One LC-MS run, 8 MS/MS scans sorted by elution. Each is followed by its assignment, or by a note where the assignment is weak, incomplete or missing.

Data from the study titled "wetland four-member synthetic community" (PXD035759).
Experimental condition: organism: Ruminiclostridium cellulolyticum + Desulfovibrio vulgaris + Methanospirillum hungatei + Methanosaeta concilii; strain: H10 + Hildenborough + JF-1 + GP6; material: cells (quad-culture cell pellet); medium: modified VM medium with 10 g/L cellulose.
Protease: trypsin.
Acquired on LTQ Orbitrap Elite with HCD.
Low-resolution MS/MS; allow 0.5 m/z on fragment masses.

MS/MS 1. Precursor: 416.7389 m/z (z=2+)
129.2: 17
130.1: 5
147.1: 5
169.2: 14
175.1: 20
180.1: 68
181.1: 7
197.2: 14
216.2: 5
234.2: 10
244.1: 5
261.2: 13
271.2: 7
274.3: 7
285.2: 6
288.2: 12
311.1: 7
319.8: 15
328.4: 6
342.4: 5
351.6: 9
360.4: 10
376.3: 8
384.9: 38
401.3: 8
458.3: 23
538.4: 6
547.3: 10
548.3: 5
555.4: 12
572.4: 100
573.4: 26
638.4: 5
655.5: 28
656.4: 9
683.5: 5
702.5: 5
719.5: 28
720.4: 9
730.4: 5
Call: LM(ox)NGLLR - near certain
Modified residues: oxidation on M2; Precursor error: -0.5 ppm; Protein match: Transcriptional repressor NrdR (nrdR, B8I3X2); Position in protein: 66-72
Annotation:
  175.1 y1
  288.2 y2
  401.3 y3
  458.3 y4
  572.4 y5
  719.5 y6
  360.4 y6++
  261.2 b2
  271.2 y2-NH3
  555.4 y5-NH3
  702.5 y6-NH3
  244.1 b2-NH3
  573.4 y5 iso1
  720.4 y6 iso1

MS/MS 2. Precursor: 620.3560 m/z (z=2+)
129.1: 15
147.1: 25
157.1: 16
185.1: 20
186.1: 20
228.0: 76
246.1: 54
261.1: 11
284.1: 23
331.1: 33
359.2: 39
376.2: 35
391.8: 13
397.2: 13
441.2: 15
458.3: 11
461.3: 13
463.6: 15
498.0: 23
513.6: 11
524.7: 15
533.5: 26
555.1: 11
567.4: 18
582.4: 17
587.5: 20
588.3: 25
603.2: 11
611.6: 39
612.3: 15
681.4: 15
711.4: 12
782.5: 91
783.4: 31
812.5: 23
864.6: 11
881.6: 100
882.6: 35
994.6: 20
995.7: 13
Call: SSAIVTNGLIHK - near certain
Modified residues: none; Precursor error: -0.7 ppm; Protein match: Inositol-1-monophosphatase (Ccel_2471, B8I634); Position in protein: 243-254
Annotation:
  284.1 y2
  397.2 y3
  567.4 y5
  681.4 y6
  782.5 y7
  391.8 y7++
  881.6 y8
  994.6 y9
  498.0 y9++
  533.5 y10++
  246.1 b3
  359.2 b4
  458.3 b5
  129.1 y1-H2O
  864.6 y8-NH3
  157.1 b2-H2O
  147.1 a2 or y1
  441.2 y8++ or b5-NH3
  611.6 precursor-H2O++
  783.4 y7 iso1
  882.6 y8 iso1
  995.7 y9 iso1

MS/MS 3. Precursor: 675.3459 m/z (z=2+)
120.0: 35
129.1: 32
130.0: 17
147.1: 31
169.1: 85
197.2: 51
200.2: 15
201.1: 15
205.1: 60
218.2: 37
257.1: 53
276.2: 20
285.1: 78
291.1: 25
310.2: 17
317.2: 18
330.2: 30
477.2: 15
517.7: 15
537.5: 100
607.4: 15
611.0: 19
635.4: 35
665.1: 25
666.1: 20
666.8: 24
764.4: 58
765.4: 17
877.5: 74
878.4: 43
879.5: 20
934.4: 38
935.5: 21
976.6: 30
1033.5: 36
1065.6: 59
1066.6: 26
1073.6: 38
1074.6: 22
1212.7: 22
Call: HFGFTTENVVAK - near certain
Modified residues: none; Precursor error: -0.2 ppm; Protein match: Transketolase (Ccel_3415, B8I1R8); Position in protein: 644-655
Annotation:
  147.1 y1
  218.2 y2
  317.2 y3
  330.2 y6++
  1065.6 y10
  1212.7 y11
  285.1 b2
  934.4 b8
  1033.5 b9
  129.1 y1-H2O
  200.2 y2-H2O
  201.1 y2-NH3
  257.1 a2
  120.0 imm(F)
  935.5 b8 iso1
  1066.6 y10 iso1

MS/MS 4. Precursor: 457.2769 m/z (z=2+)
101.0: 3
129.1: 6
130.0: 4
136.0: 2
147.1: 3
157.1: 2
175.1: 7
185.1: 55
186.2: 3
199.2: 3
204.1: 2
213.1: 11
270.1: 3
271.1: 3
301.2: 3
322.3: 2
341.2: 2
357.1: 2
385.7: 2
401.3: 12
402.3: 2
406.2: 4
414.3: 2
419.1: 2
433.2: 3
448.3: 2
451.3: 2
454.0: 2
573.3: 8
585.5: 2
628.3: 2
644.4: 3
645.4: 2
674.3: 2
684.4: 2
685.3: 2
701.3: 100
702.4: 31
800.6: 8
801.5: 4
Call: VIGALGLDR - likely
Annotation:
  175.1 y1
  573.3 y5
  644.4 y6
  701.3 y7
  213.1 b2
  270.1 b3
  341.2 b4
  157.1 y1-H2O
  684.4 y7-NH3
  185.1 a2
  702.4 y7 iso1

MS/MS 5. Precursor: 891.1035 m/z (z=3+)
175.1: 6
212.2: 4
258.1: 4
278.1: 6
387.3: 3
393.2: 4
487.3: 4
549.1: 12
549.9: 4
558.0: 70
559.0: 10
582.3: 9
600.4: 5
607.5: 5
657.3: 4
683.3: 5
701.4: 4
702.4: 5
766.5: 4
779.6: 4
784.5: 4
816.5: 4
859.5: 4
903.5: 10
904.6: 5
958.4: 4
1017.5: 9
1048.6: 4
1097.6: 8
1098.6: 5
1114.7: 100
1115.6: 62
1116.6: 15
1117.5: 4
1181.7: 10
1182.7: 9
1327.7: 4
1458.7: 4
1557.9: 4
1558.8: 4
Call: TGVQTLTTTYDYNVPNSNNNSLVR - near certain
Modified residues: none; Precursor error: +0.1 ppm; Protein match: S-layer domain protein (Ccel_0289, B8I596); Position in protein: 100-123
Annotation:
  175.1 y1
  387.3 y3
  702.4 y6
  816.5 y7
  1017.5 y9
  1114.7 y10
  558.0 y10++
  607.5 y11++
  1327.7 y12
  258.1 b3
  487.3 b5
  600.4 b6
  701.4 b7
  1181.7 b11
  1458.7 b13
  1557.9 b14
  779.6 b14++
  1097.6 y10-NH3
  582.3 b6-H2O
  683.3 b7-H2O
  784.5 b8-H2O
  1048.6 b10-H2O
  903.5 y8 or b9
  1098.6 y10-NH3 iso1
  1115.6 y10 iso1
  1182.7 b11 iso1
  1558.8 b14 iso1

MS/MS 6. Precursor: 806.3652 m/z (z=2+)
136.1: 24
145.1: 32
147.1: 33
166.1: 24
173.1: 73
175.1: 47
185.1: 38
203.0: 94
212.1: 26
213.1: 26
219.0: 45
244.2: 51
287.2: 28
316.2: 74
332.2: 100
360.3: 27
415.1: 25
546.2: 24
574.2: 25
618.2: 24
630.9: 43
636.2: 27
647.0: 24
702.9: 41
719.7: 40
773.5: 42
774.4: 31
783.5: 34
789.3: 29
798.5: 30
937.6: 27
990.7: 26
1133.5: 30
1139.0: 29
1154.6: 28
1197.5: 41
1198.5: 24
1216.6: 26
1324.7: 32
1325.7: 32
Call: MAIVDADLM(ox)M(ox)NMPK - toss-up; alternatively MAIVDADLM(ox)MNM(ox)PK - toss-up
Protein match: Aldehyde-alcohol dehydrogenase (Ccel_3198, B8I0G2); Position in protein: 635-648
Annotation, taking the likeliest candidate:
  147.1 y1
  244.2 y2
  636.2 y5
  783.5 y6
  1197.5 y10
  203.0 b2
  316.2 b3
  415.1 b4
  618.2 y5-H2O
  185.1 b2-H2O
  175.1 a2
  1198.5 y10 iso1

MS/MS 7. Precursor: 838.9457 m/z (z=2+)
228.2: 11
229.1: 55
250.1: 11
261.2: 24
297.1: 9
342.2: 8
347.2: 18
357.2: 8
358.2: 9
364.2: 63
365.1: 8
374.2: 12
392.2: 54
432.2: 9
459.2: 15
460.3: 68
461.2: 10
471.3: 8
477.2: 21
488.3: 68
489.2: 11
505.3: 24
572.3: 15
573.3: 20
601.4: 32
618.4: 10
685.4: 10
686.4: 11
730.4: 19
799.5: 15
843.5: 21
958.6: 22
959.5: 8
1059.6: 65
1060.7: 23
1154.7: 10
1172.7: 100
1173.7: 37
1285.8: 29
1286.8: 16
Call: unknown

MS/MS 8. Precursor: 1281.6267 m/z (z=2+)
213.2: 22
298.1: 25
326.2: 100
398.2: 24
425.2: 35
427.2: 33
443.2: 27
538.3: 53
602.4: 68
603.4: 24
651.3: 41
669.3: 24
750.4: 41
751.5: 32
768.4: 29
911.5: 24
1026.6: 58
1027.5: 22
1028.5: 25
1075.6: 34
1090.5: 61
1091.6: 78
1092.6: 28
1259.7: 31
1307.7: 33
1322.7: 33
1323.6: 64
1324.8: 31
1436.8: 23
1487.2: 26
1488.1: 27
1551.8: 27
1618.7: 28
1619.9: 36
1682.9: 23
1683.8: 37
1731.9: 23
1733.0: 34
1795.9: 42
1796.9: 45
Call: ELTPDLVIMDITMPEM(ox)DGVTAVR - toss-up
Annotation:
  602.4 y6
  1090.5 y10
  1322.7 y12
  669.3 b6
  768.4 b7
  326.2 b3-H2O
  538.3 b5-H2O
  651.3 b6-H2O
  750.4 b7-H2O
  1323.6 b12-H2O
  1551.8 b14-H2O
  603.4 y6 iso1
  1324.8 b12-H2O iso1